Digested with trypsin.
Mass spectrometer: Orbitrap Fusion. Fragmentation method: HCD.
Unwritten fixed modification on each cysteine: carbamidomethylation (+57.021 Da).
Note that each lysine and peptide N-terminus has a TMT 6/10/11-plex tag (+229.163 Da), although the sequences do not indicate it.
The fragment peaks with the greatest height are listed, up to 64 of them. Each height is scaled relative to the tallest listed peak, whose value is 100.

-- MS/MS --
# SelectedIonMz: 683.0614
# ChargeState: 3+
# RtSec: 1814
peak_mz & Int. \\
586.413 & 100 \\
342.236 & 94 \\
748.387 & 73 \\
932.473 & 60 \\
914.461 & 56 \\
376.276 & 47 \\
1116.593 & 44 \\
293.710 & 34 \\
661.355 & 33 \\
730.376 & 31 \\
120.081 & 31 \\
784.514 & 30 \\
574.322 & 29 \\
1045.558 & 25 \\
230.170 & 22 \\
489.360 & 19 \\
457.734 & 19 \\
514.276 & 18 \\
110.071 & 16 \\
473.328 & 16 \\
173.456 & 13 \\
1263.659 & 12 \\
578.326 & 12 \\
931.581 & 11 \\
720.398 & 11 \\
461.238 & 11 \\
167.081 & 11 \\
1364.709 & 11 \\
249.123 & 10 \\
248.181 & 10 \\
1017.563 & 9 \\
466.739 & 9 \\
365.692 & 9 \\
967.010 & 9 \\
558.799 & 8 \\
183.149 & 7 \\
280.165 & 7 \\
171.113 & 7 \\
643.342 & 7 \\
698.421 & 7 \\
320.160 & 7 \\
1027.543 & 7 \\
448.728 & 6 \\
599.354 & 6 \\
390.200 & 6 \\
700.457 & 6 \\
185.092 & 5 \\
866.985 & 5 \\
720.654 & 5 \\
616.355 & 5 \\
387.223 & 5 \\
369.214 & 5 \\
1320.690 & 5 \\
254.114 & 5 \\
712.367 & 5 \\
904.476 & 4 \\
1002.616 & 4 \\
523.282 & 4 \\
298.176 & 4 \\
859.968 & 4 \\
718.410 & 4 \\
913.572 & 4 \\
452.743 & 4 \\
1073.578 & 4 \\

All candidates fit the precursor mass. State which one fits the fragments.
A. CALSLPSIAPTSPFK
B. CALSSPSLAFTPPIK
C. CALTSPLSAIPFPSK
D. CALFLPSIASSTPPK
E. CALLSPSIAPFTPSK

B
Counting the matched b and y ions gives 5 for A, 18 for B, 4 for C, 5 for D and 4 for E.

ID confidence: 99%
Fragment annotation: 376.276 y1, 489.360 y2, 586.413 y3, 293.710 y3^2, 342.236 y4^2, 784.514 y5, 931.581 y6, 1002.616 y7, 390.200 b1, 461.238 b2, 574.322 b3, 661.355 b4, 748.387 b5, 932.473 b7, 1045.558 b8, 1116.593 b9, 1263.659 b10, 1364.709 b11, 913.572 y6-H2O, 643.342 b4-H2O, 730.376 b5-H2O, 914.461 b7-H2O, 1027.543 b8-H2O, 904.476 a7, 1017.563 a8, 167.081 int SP-H2O, 185.092 int SP, 249.123 int FT, 280.165 int PSL-H2O, 298.176 int PSL, 320.160 int AFT, 369.214 int PSLA, 120.081 immonium F, 230.170 intact tag